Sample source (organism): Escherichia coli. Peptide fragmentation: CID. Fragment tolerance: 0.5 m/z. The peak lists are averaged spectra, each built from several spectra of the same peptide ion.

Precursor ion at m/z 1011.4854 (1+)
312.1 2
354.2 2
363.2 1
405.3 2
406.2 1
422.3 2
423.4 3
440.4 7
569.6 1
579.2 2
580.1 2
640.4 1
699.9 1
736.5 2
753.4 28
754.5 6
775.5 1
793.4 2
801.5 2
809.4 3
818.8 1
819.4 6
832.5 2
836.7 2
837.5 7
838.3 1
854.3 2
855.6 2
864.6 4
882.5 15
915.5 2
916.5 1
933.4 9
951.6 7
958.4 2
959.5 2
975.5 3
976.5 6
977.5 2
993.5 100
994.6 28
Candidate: EEIAEQHR
Confidence in the match: firm, 99%
Modified residues: none
Explained intensity: 56%
Bonds covered: 2 of 7
Taxon: Escherichia coli
Order not fixed by the main ion series: I3-R8
Ions assigned:
753.4 → y(6)
754.5 → y(6) 13C
819.4 → b(7)-H2O
882.5 → y(7)
993.5 → p-H2O